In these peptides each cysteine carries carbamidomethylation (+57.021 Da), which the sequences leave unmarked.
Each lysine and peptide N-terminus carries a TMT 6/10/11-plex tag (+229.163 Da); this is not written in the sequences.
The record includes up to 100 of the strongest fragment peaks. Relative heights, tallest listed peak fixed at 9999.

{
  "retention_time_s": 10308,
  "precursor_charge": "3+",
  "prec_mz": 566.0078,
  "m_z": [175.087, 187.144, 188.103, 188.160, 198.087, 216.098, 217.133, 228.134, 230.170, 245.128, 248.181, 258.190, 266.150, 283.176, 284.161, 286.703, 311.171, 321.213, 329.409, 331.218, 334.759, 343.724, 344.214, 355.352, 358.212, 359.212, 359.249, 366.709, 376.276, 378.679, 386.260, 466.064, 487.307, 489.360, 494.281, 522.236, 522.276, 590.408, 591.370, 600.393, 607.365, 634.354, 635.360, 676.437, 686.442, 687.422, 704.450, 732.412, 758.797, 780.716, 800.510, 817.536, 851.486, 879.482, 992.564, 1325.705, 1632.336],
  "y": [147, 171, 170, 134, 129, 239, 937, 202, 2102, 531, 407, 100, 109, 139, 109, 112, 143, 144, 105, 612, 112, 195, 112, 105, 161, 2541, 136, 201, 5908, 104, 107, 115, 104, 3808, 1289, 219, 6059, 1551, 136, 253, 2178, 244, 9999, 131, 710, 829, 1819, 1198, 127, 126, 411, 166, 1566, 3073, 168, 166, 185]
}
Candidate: EYLPFLNTLK
Estimated probability: 0.99
PTMs: only the fixed ones
Chemical formula: C76[13C]8H132N14[15N]2O20
Intensity explained: 92%
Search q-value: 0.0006
From protein: Elongator complex protein 1 (ELP1, O95163)
Protein positions: 916-925
Organism: Homo sapiens
Neutral mass: 1695.002 Da
Matched peaks:
- 188.103: internal NT-CO
- 198.087: internal NT-H2O
- 216.098: internal NT
- 217.133: internal PF-CO
- 228.134: internal LN
- 230.170: cleaved tag
- 245.128: internal PF
- 286.703: y3-H2O++
- 331.218: a1
- 343.724: y4-H2O++
- 344.214: y4-NH3++
- 358.212: internal LPF
- 359.212: b1
- 359.249: y1-NH3
- 376.276: y1
- 489.360: y2
- 494.281: a2
- 522.276: b2
- 590.408: y3
- 607.365: a3
- 635.360: b3
- 686.442: y4-H2O
- 687.422: y4-NH3
- 704.450: y4
- 732.412: b4
- 800.510: y5-NH3
- 817.536: y5
- 851.486: a5
- 879.482: b5
- 992.564: b6

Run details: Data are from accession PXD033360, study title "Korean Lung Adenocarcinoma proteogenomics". Species of origin: Homo sapiens. Sample details: material: lung tissue; clinical group: never-smoker lung adenocarcinoma without EGFR or ALK alteration; extract: tryptic peptides, high-pH reversed-phase fraction, global proteome; fraction: 22. Proteolysis: trypsin. The instrument was Q Exactive, and the fragmentation method was HCD.